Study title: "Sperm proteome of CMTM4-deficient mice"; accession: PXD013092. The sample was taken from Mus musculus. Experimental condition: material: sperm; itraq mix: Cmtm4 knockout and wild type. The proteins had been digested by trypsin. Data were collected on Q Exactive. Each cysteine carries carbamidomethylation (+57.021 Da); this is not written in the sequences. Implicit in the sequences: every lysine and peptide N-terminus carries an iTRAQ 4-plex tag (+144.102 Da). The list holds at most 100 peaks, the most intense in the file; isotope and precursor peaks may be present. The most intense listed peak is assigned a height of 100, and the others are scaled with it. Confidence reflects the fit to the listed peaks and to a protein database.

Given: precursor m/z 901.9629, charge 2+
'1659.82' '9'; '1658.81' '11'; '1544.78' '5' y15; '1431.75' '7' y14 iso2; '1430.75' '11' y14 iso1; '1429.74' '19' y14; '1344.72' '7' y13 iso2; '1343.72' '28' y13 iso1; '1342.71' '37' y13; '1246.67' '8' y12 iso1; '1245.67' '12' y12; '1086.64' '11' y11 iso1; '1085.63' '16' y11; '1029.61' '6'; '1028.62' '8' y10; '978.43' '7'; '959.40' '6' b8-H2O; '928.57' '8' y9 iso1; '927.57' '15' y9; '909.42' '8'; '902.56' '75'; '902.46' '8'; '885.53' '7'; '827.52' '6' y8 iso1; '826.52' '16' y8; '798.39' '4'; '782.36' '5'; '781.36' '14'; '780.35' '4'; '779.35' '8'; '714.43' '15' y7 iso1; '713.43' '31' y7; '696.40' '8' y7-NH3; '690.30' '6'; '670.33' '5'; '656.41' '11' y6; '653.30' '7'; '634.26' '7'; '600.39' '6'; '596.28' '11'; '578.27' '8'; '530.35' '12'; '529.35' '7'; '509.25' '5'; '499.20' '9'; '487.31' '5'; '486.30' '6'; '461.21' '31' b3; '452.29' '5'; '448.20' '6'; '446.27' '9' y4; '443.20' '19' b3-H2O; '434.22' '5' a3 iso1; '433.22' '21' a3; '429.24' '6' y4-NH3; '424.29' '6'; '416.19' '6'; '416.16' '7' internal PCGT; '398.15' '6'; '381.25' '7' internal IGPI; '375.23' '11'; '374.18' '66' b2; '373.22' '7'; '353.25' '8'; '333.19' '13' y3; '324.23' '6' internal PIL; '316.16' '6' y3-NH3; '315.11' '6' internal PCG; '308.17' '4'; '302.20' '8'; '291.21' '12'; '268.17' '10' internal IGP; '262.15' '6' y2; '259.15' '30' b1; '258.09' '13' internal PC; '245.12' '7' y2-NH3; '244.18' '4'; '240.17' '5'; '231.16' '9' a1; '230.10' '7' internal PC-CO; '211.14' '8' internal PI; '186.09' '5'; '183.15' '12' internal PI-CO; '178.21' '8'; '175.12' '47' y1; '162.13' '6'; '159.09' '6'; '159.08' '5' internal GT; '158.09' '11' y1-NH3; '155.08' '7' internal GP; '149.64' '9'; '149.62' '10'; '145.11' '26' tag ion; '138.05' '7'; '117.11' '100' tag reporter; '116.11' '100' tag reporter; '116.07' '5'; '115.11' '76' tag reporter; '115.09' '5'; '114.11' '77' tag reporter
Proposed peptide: NDSPCGTTIGPILASR 0.99
Precursor mass error: -0.1 ppm
Matched intensity: 72%
Bond coverage: 14 of 15
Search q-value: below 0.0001
Measured neutral mass: 1801.911 Da